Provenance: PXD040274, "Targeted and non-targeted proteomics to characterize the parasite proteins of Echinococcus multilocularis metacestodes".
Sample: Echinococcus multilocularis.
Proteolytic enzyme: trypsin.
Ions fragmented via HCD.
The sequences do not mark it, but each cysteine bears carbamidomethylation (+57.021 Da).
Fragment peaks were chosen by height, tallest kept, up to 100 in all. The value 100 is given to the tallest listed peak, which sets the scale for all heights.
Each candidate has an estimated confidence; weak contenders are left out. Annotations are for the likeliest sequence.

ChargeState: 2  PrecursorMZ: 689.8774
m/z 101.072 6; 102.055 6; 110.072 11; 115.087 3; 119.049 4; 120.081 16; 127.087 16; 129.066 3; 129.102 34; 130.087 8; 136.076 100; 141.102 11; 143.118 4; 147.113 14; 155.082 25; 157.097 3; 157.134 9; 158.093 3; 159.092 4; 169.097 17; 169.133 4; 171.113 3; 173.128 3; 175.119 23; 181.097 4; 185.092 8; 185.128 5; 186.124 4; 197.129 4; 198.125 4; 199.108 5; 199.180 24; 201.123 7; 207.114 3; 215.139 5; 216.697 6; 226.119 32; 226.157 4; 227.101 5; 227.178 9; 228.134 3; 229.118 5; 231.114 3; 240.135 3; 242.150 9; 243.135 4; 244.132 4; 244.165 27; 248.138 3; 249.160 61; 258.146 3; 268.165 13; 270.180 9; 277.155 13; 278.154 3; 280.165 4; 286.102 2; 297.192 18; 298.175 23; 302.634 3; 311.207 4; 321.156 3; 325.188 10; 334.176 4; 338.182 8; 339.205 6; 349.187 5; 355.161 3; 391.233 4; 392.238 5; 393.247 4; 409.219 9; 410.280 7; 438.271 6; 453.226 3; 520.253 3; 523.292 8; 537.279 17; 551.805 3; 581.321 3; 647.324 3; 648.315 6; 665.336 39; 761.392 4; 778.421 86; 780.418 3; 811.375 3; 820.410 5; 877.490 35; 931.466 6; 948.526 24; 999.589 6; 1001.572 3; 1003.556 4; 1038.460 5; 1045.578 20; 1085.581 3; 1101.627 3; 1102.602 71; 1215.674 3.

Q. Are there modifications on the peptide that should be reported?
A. No.

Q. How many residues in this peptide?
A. Residue count: 12.

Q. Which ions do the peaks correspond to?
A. 101.072 [imm. Q], 127.087 [GP-CO internal], 136.076 [imm. Y], 141.102 [PA-CO internal], 143.118 [LG-CO internal], 155.082 [GP internal], 158.093 [y1-NH3], 169.097 [PA internal], 171.113 [LG internal], 175.119 [y1], 226.119 [GPA internal], 242.150 [LQ internal], 249.160 [a2], 268.165 [LGP internal], 277.155 [b2], 321.156 [y2-NH3], 325.188 [GPAV internal], 334.176 [b3], 338.182 [y2], 339.205 [LGPA internal], 409.219 [y3], 520.253 [y4-NH3], 523.292 [y9++], 537.279 [y4], 551.805 [y10++], 648.315 [y5-NH3], 665.336 [y5], 761.392 [y6-NH3], 778.421 [y6], 877.490 [y7], 948.526 [y8], 1045.578 [y9], 1085.581 [y10-NH3], 1102.602 [y10], 1215.674 [y11]

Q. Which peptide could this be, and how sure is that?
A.
  YLGPAVLQQAYR, probability 99%